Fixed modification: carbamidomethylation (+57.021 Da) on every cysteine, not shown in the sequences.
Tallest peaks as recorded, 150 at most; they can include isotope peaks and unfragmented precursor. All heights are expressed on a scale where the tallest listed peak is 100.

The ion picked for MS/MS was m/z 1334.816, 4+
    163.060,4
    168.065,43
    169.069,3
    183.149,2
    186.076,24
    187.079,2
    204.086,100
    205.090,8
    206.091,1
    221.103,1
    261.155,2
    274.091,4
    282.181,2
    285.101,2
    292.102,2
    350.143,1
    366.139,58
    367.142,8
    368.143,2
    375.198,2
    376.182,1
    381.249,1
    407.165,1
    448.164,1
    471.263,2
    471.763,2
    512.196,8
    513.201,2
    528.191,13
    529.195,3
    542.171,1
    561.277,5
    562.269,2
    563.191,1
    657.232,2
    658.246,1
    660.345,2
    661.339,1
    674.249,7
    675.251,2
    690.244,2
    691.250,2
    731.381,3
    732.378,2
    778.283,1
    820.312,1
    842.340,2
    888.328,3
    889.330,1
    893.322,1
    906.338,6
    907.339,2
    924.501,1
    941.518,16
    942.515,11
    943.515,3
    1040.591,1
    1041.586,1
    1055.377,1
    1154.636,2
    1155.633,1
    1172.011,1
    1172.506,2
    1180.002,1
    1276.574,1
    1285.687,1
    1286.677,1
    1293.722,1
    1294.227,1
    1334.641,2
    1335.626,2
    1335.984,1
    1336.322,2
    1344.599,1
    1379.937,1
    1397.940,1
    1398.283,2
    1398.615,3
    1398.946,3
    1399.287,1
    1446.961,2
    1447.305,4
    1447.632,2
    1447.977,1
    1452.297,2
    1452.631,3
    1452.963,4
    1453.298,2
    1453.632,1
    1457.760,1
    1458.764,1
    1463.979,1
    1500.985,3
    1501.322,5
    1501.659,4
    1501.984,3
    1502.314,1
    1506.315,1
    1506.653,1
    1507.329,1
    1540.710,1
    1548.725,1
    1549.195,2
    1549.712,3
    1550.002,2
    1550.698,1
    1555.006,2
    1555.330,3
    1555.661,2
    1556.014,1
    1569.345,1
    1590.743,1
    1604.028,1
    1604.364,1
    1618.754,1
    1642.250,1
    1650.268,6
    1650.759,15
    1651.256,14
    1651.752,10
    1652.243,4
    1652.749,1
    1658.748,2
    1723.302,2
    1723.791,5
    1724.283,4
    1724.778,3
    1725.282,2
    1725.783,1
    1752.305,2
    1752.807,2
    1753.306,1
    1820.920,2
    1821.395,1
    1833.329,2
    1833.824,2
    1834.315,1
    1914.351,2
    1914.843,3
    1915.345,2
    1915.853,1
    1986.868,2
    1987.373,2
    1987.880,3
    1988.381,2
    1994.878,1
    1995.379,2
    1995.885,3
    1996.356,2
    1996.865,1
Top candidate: M(ox)HYDQSQPPYYNVTAMNVPIAVWNGGK with an N-glycan of about 2239 Da, composition not settled, taking the precursor as the M+1 isotope peak (prob. 90%)
Observed mass: 5335.235 Da
Fragment matches:
168.065  oxonium HexNAc-2H2O
169.069  oxonium HexNAc-2H2O isotope
186.076  oxonium HexNAc-H2O
187.079  oxonium HexNAc-H2O isotope
204.086  oxonium HexNAc
205.090  oxonium HexNAc isotope
206.091  oxonium HexNAc 2nd isotope
221.103  b2-CH4SO
261.155  y3
282.181  internal PIA
285.101  b2
366.139  oxonium HexHexNAc
367.142  oxonium HexHexNAc isotope
368.143  oxonium HexHexNAc 2nd isotope
375.198  y4
381.249  internal VPIA
448.164  b3
471.263  y9++
471.763  y9++ isotope
512.196  oxonium HexHexNAcFuc
513.201  oxonium HexHexNAcFuc isotope
528.191  oxonium Hex2HexNAc
529.195  oxonium Hex2HexNAc isotope
561.277  y5
563.191  b4
660.345  y6
691.250  b5
731.381  y7
732.378  y7 isotope
778.283  b6
842.340  b7-CH4SO
888.328  b7-H2O
889.330  b7-H2O isotope
906.338  b7
907.339  b7 isotope
941.518  y9
942.515  y9 isotope
943.515  y9 2nd isotope
1040.591  y10
1041.586  y10 isotope
1154.636  y11
1155.633  y11 isotope
1457.760  y14
1458.764  y14 isotope
1548.725  Y0++
1650.268  Y1++
1650.759  Y1++ isotope
1651.256  Y1++ 2nd isotope
1651.752  Y1++ 3rd isotope
1994.878  Y5++
1995.379  Y5++ isotope
1995.885  Y5++ 2nd isotope

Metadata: Protease: trypsin. Fragmentation used: HCD.